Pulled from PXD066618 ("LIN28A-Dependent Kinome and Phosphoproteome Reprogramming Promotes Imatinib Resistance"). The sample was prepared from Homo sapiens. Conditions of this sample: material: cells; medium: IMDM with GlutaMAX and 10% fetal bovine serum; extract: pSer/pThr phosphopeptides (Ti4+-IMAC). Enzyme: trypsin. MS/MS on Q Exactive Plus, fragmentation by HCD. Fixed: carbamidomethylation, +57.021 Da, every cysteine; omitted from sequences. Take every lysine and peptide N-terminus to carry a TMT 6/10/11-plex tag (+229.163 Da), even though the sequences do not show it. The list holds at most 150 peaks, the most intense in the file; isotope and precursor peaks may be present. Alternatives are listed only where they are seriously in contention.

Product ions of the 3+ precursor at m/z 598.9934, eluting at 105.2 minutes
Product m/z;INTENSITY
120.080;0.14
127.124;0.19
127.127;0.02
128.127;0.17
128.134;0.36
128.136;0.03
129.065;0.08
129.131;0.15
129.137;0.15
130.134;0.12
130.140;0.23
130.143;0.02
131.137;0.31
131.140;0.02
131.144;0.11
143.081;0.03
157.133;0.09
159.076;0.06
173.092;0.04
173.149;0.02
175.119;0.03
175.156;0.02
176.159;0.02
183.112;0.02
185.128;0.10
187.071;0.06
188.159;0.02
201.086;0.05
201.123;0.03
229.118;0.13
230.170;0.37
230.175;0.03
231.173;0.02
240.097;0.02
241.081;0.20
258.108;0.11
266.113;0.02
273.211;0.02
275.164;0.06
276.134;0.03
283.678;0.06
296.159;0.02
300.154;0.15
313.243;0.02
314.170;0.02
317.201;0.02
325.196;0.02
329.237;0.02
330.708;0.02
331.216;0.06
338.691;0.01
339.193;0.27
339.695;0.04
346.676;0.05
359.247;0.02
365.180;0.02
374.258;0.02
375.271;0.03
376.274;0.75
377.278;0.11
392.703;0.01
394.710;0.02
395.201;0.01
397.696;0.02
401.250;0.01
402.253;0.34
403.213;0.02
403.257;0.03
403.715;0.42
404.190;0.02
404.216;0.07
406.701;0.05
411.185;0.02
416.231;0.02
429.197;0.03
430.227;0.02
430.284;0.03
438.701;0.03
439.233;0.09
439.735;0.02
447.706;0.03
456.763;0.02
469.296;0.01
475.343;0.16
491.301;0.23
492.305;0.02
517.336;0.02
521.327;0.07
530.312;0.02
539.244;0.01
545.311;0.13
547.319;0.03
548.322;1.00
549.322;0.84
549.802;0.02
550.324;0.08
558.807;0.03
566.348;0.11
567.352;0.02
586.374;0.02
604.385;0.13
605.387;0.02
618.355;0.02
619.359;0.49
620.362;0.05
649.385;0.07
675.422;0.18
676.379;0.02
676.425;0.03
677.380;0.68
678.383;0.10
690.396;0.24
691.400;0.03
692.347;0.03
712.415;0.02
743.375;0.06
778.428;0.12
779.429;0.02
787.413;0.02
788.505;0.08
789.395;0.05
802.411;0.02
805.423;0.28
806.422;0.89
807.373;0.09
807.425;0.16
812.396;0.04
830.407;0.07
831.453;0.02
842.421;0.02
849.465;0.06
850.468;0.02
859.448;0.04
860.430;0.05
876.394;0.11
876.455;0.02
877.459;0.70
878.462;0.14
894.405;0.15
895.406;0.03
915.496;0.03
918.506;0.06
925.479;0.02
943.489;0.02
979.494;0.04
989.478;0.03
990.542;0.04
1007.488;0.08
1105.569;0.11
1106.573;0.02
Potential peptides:
1. TAFQEALDAAGDK | 0.99
Matched intensity: 69%; Bonds covered: 11 of 12; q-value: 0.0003; Protein: Thioredoxin (TXN, P10599); Protein positions: 9-21; Species: Homo sapiens; Observed mass: 1793.958 Da; Order not fixed by the main ion series: F3-Q4
Peaks accounted for:
120.08	immonium F
127.12	reporter
127.13	reporter
128.13	reporter
128.13	reporter
128.14	reporter
129.07	int AG
129.13	reporter
129.14	reporter
130.13	reporter
130.14	reporter
130.14	reporter
131.14	reporter
131.14	reporter
131.14	reporter
143.08	int AA
157.13	int AL-CO
159.08	int DA-CO
173.09	int EA-CO
185.13	int AL
187.07	int DA
201.09	int EA
201.12	int LD-CO
229.12	int LD
230.17	intact tag
231.17	intact tag M+1
240.10	int QE-H2O
258.11	int QE
276.13	int FQ
296.16	int EAL-H2O
300.15	int ALD
314.17	int EAL
331.22	b1
359.25	y1-NH3
374.26	a2
376.27	y1
377.28	y1 M+1
402.25	b2
403.21	y6^2
403.26	b2 M+1
429.20	int EALD
491.30	y2
492.31	y2 M+1
521.33	a3
530.31	y3-H2O
548.32	y3
619.36	y4
620.36	y4 M+1
649.39	a4
677.38	b4
678.38	b4 M+1
690.40	y5
691.40	y5 M+1
778.43	a5
779.43	a5 M+1
787.41	y6-H2O
789.40	b5-NH3
805.42	y6
806.42	b5
807.43	b5 M+1
849.47	a6
850.47	a6 M+1
859.45	b6-H2O
860.43	b6-NH3
877.46	b6
878.46	b6 M+1
918.51	y7
990.54	b7
1105.57	b8
1106.57	b8 M+1